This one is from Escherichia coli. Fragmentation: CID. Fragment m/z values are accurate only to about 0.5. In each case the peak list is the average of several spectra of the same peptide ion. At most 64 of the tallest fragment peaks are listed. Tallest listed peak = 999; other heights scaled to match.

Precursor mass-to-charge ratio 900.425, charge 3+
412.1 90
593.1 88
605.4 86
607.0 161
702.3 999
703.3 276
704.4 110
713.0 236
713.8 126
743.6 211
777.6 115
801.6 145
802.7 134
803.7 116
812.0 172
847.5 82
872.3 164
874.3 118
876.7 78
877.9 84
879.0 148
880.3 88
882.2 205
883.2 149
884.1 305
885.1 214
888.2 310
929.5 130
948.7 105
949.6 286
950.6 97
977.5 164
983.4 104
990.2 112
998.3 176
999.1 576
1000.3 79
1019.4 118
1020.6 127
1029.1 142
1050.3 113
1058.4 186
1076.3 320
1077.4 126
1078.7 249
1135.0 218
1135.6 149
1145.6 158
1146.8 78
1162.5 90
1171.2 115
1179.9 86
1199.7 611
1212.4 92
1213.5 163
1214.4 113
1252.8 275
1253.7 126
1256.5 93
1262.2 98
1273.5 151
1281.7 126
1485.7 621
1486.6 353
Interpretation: [+42.0106]-HYEIVFM[+15.9949]VHPDQSEQVPGMIER (favoured, 80%); else [+42.0106]-H[+15.9949]YEIVFMVHPDQSEQVPGMIER (outside chance, 5%)
From protein: Small ribosomal subunit protein bS6 (rpsF, P02358); Position in protein: 3-24; Protein's organism: Escherichia coli
Labelled peaks (top candidate):
412.1 90 ?
593.1 88 ?
605.4 86 y5
607.0 161 ?
702.3 999 y6
703.3 276 y6 M+1
704.4 110 ?
713.0 236 ?
713.8 126 ?
743.6 211 y13(2+) or y19(3+)
777.6 115 ?
801.6 145 y7
802.7 134 ?
803.7 116 ?
812.0 172 y14(2+)
847.5 82 ?
872.3 164 ?
874.3 118 ?
876.7 78 b14-18(2+)
877.9 84 ?
879.0 148 ?
880.3 88 ?
882.2 205 ?
883.2 149 ?
884.1 305 ?
885.1 214 ?
888.2 310 ?
929.5 130 y8
948.7 105 ?
949.6 286 ?
950.6 97 ?
977.5 164 ?
983.4 104 ?
990.2 112 ?
998.3 176 ?
999.1 576 b16(2+)
1000.3 79 ?
1019.4 118 ?
1020.6 127 ?
1029.1 142 ?
1050.3 113 ?
1058.4 186 y9 or y18(2+)
1076.3 320 b18(2+)
1077.4 126 ?
1078.7 249 ?
1135.0 218 ?
1135.6 149 ?
1145.6 158 y10
1146.8 78 ?
1162.5 90 ?
1171.2 115 ?
1179.9 86 ?
1199.7 611 ?
1212.4 92 ?
1213.5 163 ?
1214.4 113 ?
1252.8 275 ?
1253.7 126 ?
1256.5 93 ?
1262.2 98 ?
1273.5 151 y11
1281.7 126 ?
1485.7 621 y13
1486.6 353 y13 M+1